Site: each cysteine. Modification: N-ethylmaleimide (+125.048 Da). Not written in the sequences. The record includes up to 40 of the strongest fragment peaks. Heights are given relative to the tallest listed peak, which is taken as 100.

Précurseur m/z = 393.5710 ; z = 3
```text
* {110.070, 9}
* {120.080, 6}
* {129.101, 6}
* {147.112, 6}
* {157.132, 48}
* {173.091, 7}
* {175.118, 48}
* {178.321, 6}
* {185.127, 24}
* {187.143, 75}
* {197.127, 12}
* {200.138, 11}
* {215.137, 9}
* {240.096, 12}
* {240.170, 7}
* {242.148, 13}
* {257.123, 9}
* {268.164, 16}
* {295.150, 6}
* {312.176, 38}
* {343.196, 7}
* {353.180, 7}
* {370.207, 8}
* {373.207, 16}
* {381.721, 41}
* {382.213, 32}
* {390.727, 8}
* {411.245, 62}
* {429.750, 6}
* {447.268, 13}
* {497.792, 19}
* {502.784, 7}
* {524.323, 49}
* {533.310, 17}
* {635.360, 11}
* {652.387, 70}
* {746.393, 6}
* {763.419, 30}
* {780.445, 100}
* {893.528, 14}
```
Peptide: LATIQQIVHR (99%)
Precursor mass error: -1.7 ppm
Intensity explained: 85%
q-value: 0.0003
Precursor neutral mass: 1177.691 Da
Residues whose order the peaks leave open: none
Fragment matches: 110.070 immonium H, 157.132 a(2), 173.091 int AT, 175.118 y(1), 185.127 b(2), 187.143 int TI-CO, 197.127 int TI-H2O, 215.137 int TI, 242.148 int IQ, 257.123 int QQ, 268.164 b(3)-H2O, 295.150 y(2)-NH3, 312.176 y(2), 343.196 int TIQ, 370.207 int IQQ, 382.213 y(6)-NH3++, 390.727 y(6)++, 411.245 y(3), 447.268 y(7)++, 497.792 y(8)++, 524.323 y(4), 533.310 y(9)++, 635.360 y(5)-NH3, 652.387 y(5), 763.419 y(6)-NH3, 780.445 y(6), 893.528 y(7)

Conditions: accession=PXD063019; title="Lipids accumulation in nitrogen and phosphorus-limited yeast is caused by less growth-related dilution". Species in the dataset: Yarrowia lipolytica and Rhodotorula toruloides. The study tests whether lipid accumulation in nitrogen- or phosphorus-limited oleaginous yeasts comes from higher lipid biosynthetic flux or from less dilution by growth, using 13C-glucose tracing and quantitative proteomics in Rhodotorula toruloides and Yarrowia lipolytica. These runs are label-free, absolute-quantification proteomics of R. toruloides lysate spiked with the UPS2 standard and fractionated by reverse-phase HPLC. Experimental condition: strain: IFO0880; material: cells; method: label-free data-dependent acquisition, Orbitrap Fusion Lumos. Proteins were proteolysed with trypsin. The experiment used HCD for fragmentation.